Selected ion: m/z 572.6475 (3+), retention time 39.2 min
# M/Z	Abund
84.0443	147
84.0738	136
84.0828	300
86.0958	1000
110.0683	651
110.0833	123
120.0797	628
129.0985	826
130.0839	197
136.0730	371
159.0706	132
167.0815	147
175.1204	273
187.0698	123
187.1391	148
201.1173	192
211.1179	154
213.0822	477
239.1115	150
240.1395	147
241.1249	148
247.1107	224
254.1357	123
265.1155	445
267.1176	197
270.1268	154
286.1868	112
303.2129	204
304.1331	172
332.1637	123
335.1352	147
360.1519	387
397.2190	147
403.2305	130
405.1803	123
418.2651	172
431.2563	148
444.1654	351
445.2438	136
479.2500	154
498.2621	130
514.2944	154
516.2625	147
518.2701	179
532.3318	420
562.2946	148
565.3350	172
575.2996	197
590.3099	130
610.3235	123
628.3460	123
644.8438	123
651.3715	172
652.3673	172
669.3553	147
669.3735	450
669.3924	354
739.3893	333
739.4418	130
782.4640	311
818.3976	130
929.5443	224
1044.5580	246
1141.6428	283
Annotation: {"84.0443": "Q-NH3 immonium", "86.0958": "L/I immonium", "120.0797": "F immonium", "175.1204": "y1", "187.0698": "b2", "286.1868": "y2-NH3", "303.2129": "y2", "562.2946": "y9-H2O++", "644.8438": "y10++", "651.3715": "y5-H2O", "669.3735": "y5", "782.4640": "y6", "929.5443": "y7", "1044.5580": "y8"}
Likeliest peptide: DAIKFPDFIHTQKR (0.99)
Matched intensity: 28%
Bond coverage: 8 of 13
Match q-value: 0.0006
Organism: Helicobacter pylori
Neutral mass: 1714.921 Da

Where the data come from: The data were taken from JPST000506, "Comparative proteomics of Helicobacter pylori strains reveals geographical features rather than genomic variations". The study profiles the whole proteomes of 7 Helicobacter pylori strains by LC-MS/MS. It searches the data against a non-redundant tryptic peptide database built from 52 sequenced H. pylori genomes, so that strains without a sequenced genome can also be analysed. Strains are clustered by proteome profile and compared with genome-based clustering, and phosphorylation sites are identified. Sample conditions: organism: Helicobacter pylori. Proteolytic enzyme: trypsin.